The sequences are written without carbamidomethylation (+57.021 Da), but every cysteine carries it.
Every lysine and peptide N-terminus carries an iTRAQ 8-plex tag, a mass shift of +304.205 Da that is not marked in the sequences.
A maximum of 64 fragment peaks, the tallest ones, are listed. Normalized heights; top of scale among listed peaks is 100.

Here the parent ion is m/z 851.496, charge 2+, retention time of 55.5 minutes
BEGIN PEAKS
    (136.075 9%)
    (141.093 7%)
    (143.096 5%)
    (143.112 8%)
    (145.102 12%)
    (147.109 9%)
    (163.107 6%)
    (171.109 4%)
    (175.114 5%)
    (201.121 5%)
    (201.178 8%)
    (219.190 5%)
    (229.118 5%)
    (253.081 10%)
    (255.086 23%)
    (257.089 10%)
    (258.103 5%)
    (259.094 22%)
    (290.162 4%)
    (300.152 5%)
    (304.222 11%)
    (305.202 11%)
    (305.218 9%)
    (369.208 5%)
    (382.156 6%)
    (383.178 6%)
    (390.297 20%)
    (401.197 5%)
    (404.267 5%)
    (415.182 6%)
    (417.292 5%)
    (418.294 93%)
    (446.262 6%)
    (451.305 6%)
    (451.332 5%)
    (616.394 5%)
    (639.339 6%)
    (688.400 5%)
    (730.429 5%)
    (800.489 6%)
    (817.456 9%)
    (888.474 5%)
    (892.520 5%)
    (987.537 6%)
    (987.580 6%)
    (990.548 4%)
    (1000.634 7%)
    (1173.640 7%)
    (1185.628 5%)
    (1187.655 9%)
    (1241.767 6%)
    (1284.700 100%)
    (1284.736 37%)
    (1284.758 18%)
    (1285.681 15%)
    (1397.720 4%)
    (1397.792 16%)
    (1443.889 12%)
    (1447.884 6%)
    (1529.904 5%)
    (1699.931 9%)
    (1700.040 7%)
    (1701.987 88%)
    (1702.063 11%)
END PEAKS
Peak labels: 300.152 (int(VAE)); 390.297 (a_1+); 418.294 (b_1+); 616.394 (b_3+); 688.400 (y_6+); 888.474 (y_8+); 987.537 (y_9+); 1187.655 (y_11+); 1284.700 (y_12+); 1701.987 (precursor+)
First choice: IPTVVAEIETAVR
Probability correct: 99%
PTMs: only the fixed ones
Chemical formula: C69[13C]7H132N19[15N]O23
Monoisotopic mass: 1700.9979 Da
Matched intensity: 43%
Backbone bonds with an ion: 6 of 12
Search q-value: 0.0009
Neutral mass: 1700.977 Da
Residues whose order the peaks leave open: A6-E7, I8-R13

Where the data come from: Material from Arachis hypogaea was analysed. Conditions of this sample: run type: fraction series; material: shell; extract: high-pH reversed-phase peptide fraction; itraq channels: mixed treatment conditions. Digested with trypsin. Note that the instrument was TripleTOF 5600.